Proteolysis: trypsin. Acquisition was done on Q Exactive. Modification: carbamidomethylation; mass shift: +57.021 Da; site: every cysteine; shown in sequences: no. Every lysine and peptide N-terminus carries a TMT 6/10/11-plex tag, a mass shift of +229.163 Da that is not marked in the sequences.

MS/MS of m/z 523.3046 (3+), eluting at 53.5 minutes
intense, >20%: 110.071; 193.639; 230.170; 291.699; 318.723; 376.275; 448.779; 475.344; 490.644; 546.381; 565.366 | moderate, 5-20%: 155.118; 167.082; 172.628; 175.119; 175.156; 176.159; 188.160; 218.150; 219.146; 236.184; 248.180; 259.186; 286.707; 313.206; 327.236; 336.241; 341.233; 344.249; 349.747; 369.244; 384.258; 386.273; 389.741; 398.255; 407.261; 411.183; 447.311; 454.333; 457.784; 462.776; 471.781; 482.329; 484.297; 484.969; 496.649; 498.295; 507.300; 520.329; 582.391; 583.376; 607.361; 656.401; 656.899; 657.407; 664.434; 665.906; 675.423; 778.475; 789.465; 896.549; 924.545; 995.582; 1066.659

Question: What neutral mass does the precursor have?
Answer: (m/z − 1.00728) × 3 = 1566.892 Da.

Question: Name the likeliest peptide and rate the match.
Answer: RLT[Phospho]VNEAVK 99%

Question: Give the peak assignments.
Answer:
b1^2+: 193.639
whole tag: 230.170
b3-H3PO4^2+: 291.699
b4-H3PO4^2+: 341.233
y1: 376.275
b1: 386.273
b5-H3PO4^2+: 398.255
b6-H3PO4^2+: 462.776
y2: 475.344
b2-NH3: 482.329
p-H3PO4^3+: 490.644
b7-H3PO4^2+: 498.295
y3: 546.381
b3-H3PO4: 582.391
y4-H2O: 657.407
y4: 675.423
y5: 789.465
b6-H3PO4: 924.545
b7-H3PO4: 995.582

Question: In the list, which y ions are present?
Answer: y1, y2, y3, y4 and y5.